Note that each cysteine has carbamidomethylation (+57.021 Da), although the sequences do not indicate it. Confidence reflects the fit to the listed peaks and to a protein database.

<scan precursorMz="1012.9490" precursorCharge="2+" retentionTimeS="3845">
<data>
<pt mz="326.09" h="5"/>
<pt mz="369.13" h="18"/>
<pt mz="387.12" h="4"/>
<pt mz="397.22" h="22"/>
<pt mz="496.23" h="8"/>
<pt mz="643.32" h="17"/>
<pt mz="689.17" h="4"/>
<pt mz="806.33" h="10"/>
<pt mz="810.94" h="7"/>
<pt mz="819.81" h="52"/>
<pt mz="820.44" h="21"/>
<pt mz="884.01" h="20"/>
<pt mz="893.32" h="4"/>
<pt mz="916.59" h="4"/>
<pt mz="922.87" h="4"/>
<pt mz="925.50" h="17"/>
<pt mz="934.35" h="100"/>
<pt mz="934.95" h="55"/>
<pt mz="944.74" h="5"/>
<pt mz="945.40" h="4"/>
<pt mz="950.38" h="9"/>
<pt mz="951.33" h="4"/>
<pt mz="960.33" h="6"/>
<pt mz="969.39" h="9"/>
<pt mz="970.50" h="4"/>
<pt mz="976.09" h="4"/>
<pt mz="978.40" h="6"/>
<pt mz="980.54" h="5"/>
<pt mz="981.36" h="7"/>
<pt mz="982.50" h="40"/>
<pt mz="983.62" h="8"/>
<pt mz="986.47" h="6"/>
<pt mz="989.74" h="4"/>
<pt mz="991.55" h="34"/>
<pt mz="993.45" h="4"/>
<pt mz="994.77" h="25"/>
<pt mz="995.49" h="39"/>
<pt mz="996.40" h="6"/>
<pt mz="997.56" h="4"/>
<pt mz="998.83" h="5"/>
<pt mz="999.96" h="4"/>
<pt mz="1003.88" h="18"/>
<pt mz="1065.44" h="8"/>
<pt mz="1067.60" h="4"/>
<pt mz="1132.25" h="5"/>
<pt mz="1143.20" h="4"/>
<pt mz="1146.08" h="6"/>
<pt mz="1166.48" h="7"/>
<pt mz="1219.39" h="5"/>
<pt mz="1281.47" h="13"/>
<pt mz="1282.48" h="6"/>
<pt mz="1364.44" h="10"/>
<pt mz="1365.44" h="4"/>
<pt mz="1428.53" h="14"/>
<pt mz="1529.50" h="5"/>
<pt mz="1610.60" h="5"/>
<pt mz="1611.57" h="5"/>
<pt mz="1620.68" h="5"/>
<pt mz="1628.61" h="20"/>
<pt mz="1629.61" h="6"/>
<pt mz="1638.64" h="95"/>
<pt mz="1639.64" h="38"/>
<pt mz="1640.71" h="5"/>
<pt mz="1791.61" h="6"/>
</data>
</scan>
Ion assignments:
397.22,y3 +YSK
496.23,y4 +V
643.32,y5 +F
806.33,y6 +Y
893.32,y7 +S
950.38,y8 +G
1065.44,y9 +D
1166.48,y10 +T
1281.47,y11 +D
1428.53,y12 +M[Oxidation]
1638.64,y14 +PI
819.81,y14^2+
884.01,y15^2+ +Q
934.35,y16^2+ +T
387.12,b3 +[Carbamyl]-NTQ
960.33,b8
1132.25,b10 +DG
1219.39,b11 +S
1529.50,b13 +YF
1628.61,b14 +V
1791.61,b15 +Y
1620.68,y14-18
925.50,y16-18^2+
369.13,b3-18
1364.44,b12-18
1610.60,b14-18
1003.88,parent-18^2+
951.33,y8 isotope
1282.48,y11 isotope
1629.61,b14 isotope
1639.64,y14 isotope
Rank 1: [Carbamyl]-NTQPIM[Oxidation]DTDGSYFVYSK
Probability: 90%
Chemical formula: C88H129N21O32S; Theoretical neutral mass: 2023.8833 Da; Error: +0.1 ppm; Intensity explained: 62%; Backbone bonds with an ion: 14 of 16; Neutral mass: 2023.883 Da; Order not shown by the fragments: P4-I5, S16-K17

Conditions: Digestion: trypsin. Fragmentation: CID; instrument: Orbitrap Fusion. The fragment scans are low resolution (about ±0.5 m/z).